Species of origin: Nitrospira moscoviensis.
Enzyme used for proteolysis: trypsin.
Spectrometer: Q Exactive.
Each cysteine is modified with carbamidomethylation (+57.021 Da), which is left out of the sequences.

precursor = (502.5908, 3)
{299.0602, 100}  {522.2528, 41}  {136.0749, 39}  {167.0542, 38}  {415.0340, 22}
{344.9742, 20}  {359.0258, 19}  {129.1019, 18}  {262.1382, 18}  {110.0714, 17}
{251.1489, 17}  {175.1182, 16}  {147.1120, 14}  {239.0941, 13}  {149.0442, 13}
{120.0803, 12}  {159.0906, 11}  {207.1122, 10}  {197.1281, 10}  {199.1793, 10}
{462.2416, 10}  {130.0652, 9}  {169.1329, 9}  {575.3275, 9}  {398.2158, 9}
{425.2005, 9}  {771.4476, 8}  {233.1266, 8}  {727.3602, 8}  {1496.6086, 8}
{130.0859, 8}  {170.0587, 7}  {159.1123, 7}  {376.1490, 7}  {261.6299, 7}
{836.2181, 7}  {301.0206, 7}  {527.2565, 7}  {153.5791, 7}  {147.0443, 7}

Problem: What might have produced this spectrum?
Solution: LHFELSASVPYDK (confidence 99%)

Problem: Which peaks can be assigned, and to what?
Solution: 147.1120 y1, 262.1382 y2, 425.2005 y3, 522.2528 y4, 261.6299 y4++, 251.1489 b2, 398.2158 b3, 527.2565 b4, 129.1019 y1-H2O, 130.0859 y1-NH3, 376.1490 int. PYD, 110.0714 Imm-H, 120.0803 Imm-F, 136.0749 Imm-Y